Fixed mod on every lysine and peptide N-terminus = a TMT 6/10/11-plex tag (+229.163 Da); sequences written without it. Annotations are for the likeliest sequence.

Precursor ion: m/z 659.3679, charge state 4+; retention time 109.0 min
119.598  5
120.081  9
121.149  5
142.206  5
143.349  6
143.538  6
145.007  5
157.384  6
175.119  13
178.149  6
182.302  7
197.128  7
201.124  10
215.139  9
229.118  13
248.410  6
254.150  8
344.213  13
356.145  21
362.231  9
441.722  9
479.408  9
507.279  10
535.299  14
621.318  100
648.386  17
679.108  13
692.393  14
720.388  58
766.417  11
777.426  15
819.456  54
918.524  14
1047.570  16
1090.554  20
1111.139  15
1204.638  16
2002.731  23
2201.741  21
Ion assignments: 120.081 -> imm(F), 175.119 -> y1, 201.124 -> int. SI, 229.118 -> int. VE, 344.213 -> b1, 356.145 -> int. PEE, 507.279 -> b2, 535.299 -> y4, 621.318 -> b3, 648.386 -> y5, 692.393 -> a4, 720.388 -> b4, 777.426 -> y6, 819.456 -> b5, 918.524 -> b6, 1047.570 -> b7, 1090.554 -> y9
ID: NYNVVVEIASILSPEELFNVR
Posterior probability: 0.99
Modifications: only the fixed ones
Chemical formula: C117[13C]4H193N28[15N]O36
Bond coverage: 12 of 20
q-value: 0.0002

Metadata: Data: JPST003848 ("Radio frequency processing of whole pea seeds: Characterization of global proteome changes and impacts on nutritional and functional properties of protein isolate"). The sample was sourced from Lathyrus oleraceus subsp. oleraceus. Experimental condition: material: seed protein isolate. Digestion was done with trypsin. Acquired on Q Exactive.